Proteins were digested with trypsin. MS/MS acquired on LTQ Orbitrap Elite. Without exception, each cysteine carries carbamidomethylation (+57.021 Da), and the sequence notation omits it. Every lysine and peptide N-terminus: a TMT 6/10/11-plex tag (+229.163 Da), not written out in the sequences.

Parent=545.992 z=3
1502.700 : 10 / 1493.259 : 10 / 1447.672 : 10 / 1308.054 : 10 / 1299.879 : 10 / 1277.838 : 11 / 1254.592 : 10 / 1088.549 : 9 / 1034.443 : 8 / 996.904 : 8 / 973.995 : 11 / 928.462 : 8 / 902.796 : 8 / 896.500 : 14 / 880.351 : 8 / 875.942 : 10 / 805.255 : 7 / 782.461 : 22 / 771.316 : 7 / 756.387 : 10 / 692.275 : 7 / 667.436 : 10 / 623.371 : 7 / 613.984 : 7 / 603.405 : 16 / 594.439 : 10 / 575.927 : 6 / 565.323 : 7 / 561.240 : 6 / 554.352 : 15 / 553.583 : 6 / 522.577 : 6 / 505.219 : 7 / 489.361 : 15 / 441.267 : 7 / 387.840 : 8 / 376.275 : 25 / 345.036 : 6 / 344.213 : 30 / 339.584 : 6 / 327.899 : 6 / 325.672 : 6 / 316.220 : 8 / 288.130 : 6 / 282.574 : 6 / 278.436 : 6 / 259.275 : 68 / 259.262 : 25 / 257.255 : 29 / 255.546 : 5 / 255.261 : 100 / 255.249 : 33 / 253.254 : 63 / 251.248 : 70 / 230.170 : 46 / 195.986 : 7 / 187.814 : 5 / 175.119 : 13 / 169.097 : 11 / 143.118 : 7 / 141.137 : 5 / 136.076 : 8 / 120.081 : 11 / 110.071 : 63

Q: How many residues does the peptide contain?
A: 10 residues.

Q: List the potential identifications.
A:
* NPLLDNHNLK: 99%

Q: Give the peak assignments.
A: 376.275 y(1); 489.361 y(2); 603.405 y(3); 344.213 b(1); 441.267 b(2); 554.352 b(3); 667.436 b(4); 782.461 b(5); 896.500 b(6); 316.220 a(1); 110.071 imm H; 230.170 tag ion

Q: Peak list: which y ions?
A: y1, y2 and y3.

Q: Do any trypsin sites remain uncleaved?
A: No missed cleavages.